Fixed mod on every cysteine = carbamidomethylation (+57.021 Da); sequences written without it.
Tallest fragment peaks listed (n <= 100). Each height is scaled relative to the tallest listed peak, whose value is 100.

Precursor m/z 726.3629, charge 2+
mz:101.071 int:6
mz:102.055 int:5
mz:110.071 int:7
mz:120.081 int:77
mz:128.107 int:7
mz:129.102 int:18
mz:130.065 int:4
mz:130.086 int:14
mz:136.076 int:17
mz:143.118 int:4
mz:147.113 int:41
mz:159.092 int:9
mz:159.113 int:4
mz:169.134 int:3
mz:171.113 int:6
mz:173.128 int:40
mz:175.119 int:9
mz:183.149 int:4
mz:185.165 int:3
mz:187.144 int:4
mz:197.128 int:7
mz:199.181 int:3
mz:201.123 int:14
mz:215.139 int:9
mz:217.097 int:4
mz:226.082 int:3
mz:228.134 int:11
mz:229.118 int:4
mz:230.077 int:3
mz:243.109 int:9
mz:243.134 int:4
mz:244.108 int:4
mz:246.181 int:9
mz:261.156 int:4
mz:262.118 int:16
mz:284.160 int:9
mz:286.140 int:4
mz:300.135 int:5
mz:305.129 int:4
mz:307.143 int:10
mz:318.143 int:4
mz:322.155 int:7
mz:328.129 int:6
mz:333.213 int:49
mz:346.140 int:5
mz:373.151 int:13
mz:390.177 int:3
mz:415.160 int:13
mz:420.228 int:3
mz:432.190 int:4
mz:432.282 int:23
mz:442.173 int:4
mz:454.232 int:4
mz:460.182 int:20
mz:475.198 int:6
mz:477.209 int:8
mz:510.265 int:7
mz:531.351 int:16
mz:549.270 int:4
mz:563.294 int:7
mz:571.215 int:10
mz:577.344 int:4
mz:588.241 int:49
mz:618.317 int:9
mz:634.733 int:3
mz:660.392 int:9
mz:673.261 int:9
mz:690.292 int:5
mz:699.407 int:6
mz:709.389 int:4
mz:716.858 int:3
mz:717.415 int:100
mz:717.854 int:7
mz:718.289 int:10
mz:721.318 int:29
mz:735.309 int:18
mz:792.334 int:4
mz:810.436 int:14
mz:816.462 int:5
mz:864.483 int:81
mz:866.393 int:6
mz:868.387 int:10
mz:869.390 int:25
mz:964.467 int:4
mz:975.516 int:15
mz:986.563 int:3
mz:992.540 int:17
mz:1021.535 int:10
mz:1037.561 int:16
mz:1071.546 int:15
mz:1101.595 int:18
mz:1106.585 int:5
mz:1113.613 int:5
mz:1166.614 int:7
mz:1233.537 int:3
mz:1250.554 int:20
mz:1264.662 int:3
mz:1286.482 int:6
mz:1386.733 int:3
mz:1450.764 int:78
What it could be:
- [Gln->pyro-Glu]-QSFNQFGEVVSVK 99%
Mods: cyclisation to pyroglutamate on the N-terminus
Formula: C66H98N16O21
Theoretical neutral mass: 1450.7092 Da
Precursor mass error: +1.4 ppm
What each peak is: 717.415 = y7 | 864.483 = y8 | 120.081 = immonium F | 588.241 = b5 | 333.213 = y3 | 147.113 = y1 | 432.282 = y4 | 460.182 = b4 | 129.102 = y1-H2O | 735.309 = b6 | 992.540 = y9 | 531.351 = y5 | 262.118 = FN internal | 975.516 = y9-NH3 | 201.123 = EV-CO internal | 130.086 = y1-NH3 | 571.215 = b5-NH3 | 718.289 = b6-NH3 | 243.109 = NQ internal | 246.181 = y2 | 660.392 = y6 | 477.209 = SFNQ internal | 717.854 = precursor-NH3++ | 101.071 = immonium Q | 699.407 = y7-H2O | 328.129 = b3-H2O | 102.055 = immonium E | 1106.585 = y10 | 346.140 = b3 | 286.140 = GEV internal | 792.334 = b7 | 318.143 = a3 | 432.190 = a4 | 229.118 = EV internal | 442.173 = b4-H2O | 390.177 = FNQ internal

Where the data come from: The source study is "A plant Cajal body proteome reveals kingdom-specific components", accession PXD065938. Organism(s): Nicotiana benthamiana. Proteins were proteolysed with trypsin. Peaks come from MaxQuant's processed lists, in which most multiply charged fragments are given as 1+.